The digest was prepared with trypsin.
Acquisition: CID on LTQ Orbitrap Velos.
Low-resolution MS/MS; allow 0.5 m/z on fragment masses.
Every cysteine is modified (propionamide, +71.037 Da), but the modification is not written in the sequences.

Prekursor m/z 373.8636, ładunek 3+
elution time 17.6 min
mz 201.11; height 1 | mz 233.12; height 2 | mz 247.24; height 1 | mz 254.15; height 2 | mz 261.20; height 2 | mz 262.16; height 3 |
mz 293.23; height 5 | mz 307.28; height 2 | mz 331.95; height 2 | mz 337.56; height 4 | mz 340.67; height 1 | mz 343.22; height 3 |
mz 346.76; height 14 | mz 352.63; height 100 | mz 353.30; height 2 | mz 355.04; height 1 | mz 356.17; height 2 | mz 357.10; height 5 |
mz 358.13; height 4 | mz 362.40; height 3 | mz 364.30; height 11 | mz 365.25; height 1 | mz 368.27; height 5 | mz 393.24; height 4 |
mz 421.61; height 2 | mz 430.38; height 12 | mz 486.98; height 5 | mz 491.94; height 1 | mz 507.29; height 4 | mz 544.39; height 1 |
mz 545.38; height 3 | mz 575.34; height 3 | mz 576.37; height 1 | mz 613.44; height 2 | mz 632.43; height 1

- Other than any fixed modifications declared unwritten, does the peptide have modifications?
  Yes, the peptide is modified: oxidation on M1.

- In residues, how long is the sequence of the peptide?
  It has 9 residues.

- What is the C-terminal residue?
  Arginine [R].

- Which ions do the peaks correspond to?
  {"262.16": "y2 +SR", "393.24": "y3 +M", "507.29": "y4 +N", "352.63": "y6(2+) +PV", "430.38": "y7(2+) +R", "486.98": "y8(2+) +L", "613.44": "b5", "307.28": "b5(2+)", "364.30": "b6(2+) +N", "343.22": "y6-H2O(2+)"}

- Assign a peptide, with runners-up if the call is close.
  M[Oxidation]LRPVNMSR
Estimated confidence: 99%
Also possible: n/a

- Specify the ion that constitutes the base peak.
  The m/z 352.63 peak is y6(2+), meaning the last 6 residues (PVNMSR), charge 2+.

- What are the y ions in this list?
  y2, y3, y4, y6, y7 and y8.

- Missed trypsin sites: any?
  No missed cleavages.